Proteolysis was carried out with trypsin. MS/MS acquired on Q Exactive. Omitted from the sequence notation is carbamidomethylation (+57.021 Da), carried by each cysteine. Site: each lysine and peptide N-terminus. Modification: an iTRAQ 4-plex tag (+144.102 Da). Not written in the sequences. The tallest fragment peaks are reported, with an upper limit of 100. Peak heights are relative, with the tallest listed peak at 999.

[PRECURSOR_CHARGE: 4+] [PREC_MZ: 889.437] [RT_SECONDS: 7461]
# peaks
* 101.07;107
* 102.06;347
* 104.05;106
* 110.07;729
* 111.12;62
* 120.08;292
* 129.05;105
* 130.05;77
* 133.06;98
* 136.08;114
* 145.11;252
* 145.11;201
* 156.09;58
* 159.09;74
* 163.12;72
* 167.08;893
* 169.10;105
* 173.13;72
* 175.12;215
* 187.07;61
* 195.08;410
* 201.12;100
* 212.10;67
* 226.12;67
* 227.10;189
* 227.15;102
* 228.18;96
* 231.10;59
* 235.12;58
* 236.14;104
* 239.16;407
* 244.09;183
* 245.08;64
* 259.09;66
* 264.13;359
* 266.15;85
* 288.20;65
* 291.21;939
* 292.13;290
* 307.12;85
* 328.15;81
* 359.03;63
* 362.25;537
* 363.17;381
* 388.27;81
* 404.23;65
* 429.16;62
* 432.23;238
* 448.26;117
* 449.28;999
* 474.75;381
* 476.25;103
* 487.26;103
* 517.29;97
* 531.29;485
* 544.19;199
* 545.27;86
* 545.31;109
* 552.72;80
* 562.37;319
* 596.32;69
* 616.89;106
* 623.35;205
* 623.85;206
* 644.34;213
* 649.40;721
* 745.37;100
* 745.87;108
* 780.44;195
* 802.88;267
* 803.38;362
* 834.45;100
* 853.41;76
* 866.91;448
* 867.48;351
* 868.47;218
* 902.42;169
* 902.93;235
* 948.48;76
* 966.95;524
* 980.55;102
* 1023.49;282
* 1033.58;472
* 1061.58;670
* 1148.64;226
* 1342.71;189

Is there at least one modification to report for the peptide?
Yes, modified as follows: phosphorylation on S20.

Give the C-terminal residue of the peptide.
Lysine, i.e. K.

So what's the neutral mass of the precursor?
Using (m/z − 1.00728) × 4, the mass is 3553.719 Da.

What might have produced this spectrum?
RHSHTAGGLPESDDQAELPS[Phospho]PPALSMSLSAK
Confidence in the match: 0.99

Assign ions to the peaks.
{"291.21": "y1", "362.25": "y2", "449.28": "y3", "562.37": "y4", "649.40": "y5", "780.44": "y6", "867.48": "y7", "980.55": "y8", "1148.64": "y10", "623.35": "y11++", "834.45": "b6", "948.48": "b8", "474.75": "b8++", "1061.58": "b9", "531.29": "b9++", "644.34": "b11++", "745.37": "b13++", "802.88": "b14++", "866.91": "b15++", "902.42": "b16++", "966.95": "b17++", "1023.49": "b18++", "1033.58": "y9-H2O", "517.29": "y9-H2O++", "169.10": "int. PA", "173.13": "int. LS-CO", "201.12": "int. LS", "227.10": "int. PE", "244.09": "int. DQ", "266.15": "int. PPA", "429.16": "int. PESD", "544.19": "int. PESDD", "101.07": "imm(Q)", "102.06": "imm(E)", "104.05": "imm(M)", "110.07": "imm(H)", "145.11": "tag ion", "623.85": "y11++ M+1", "745.87": "b13++ M+1", "803.38": "b14++ M+1", "902.93": "b16++ M+1"}

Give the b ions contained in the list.
b6, b8, b9, b11, b13, b14, b15, b16, b17 and b18.